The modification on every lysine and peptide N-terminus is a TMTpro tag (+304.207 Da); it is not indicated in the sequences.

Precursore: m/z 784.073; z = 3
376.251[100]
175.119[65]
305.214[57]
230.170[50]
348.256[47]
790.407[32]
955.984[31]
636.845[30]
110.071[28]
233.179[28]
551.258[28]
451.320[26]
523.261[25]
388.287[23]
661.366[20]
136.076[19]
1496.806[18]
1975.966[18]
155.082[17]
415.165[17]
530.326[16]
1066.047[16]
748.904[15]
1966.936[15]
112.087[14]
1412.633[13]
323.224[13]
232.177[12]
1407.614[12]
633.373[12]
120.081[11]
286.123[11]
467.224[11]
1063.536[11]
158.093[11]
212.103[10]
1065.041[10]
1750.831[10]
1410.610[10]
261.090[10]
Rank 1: APGMEPTM(ox)KTNTYER, 0.90
Modified residues: oxidation on M8; Monoisotopic mass: 2349.1954 Da; Intensity explained: 49%; Protein: CCR4-NOT transcription complex subunit 2 (CNOT2, Q9NZN8); Location: 482-496; Measured neutral mass: 2349.197 Da; Residues the ladder does not order: P2-G3, P6-T12, Y13-E14
Peaks accounted for:
- 175.119: y1
- 467.224: y3
- 376.251: b1
- 530.326: b3
- 661.366: b4
- 790.407: b5
- 158.093: y1-NH3
- 1496.806: y10-CH4SO
- 348.256: a1
- 633.373: a4
- 286.123: int PGM
- 415.165: int PGME
- 112.087: Imm-R-NH3
- 136.076: Imm-Y
- 305.214: tag ion

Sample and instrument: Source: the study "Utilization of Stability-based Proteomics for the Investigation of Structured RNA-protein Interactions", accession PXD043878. Sampled organism(s): Homo sapiens. Cleaved with trypsin. Precursors were fragmented using HCD; instrument: Orbitrap Exploris 480.